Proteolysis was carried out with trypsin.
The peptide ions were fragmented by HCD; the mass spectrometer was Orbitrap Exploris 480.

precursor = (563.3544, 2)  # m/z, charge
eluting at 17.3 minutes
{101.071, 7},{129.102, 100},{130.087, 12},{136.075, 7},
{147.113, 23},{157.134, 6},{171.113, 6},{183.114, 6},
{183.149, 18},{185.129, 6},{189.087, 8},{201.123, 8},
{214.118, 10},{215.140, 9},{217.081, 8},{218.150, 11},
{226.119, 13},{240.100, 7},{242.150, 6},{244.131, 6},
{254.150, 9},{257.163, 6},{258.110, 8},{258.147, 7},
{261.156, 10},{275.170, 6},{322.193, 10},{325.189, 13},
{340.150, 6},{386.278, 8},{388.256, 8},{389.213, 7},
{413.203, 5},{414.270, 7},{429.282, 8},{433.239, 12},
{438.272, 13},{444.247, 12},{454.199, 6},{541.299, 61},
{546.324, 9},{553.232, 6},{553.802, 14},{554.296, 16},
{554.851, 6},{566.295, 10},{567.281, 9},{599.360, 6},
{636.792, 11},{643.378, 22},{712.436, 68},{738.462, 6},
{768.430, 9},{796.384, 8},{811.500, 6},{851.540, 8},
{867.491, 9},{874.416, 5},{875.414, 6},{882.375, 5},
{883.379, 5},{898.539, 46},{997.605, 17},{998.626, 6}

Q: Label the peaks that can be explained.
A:
mz,ion
147.113,y1 +K
275.170,y2 +Q
388.256,y3 +I
712.436,y6 +PQV
811.500,y7 +V
898.539,y8 +S
997.605,y9 +V
414.270,b4
738.462,b7 +PQV
851.540,b8 +I
129.102,y1-H2O
130.087,y1-NH3
257.163,y2-H2O
258.147,y2-NH3
386.278,a4
325.189,int(VPQ)
438.272,int(PQVI)
101.071,imm. Q

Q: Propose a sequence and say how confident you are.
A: KVSVPQVIQK
Est. probability: 99%
Looks chimeric with: QEVNLPPEAK/2 at m/z 562.80, with y2 218.150, b2 258.110, y4 444.247, y5 541.299, y7 768.430, y8 867.491